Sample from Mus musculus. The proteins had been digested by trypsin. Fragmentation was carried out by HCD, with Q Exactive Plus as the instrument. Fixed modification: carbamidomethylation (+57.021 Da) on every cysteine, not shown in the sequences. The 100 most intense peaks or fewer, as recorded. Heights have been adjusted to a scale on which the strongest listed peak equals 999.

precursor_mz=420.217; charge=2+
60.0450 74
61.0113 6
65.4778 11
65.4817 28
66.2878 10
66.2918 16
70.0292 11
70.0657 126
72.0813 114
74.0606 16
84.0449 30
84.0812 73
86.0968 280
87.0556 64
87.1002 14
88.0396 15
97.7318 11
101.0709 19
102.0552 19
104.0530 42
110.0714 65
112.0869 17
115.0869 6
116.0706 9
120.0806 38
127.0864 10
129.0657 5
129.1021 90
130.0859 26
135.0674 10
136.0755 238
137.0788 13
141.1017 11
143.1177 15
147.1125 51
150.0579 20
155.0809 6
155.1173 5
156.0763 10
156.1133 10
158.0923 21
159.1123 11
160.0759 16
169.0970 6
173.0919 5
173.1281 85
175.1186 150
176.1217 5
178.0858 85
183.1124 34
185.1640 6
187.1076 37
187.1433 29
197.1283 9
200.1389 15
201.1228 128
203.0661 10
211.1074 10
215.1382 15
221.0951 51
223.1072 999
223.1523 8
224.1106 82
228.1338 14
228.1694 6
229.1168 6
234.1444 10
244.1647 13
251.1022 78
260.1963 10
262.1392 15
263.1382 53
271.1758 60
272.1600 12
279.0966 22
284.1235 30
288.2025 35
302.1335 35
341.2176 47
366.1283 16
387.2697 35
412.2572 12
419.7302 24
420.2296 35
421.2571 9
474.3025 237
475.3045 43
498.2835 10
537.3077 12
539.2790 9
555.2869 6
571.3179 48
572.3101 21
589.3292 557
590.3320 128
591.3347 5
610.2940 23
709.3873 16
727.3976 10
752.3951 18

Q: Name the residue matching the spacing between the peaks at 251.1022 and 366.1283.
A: The two peaks differ by 115.0261; this matches aspartate (D), residue mass 115.0269.

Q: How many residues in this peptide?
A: The peptide has 7 residues.

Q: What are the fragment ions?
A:
y1	175.1186
y2	288.2025
y3	387.2697
y4	474.3025
y5	589.3292
y6	752.3951
b2	251.1022
b3	366.1283
y1-NH3	158.0923
y2-NH3	271.1758
y5-H2O	571.3179
a1	60.0450
a2	223.1072
internal-SV-CO	159.1123
internal-SV-H2O	169.0970
internal-SV	187.1076
internal-DS	203.0661
internal-YD	279.0966
internal-DSV-H2O	284.1235
internal-DSV	302.1335
Imm-V	72.0813
Imm-L/I	86.0968
Imm-D	88.0396
Imm-R-NH3	112.0869
Imm-Y	136.0755
Imm-L/I iso1	87.1002
Imm-Y iso1	137.0788
y1 iso1	176.1217
a2 iso1	224.1106
y4 iso1	475.3045
y5 iso1	590.3320
y5 iso2	591.3347

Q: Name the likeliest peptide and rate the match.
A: {"SYDSVIR": "99%"}

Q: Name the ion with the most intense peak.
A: m/z 223.1072 corresponds to a2, i.e. the first 2 residues (SY), charge 1+, minus CO.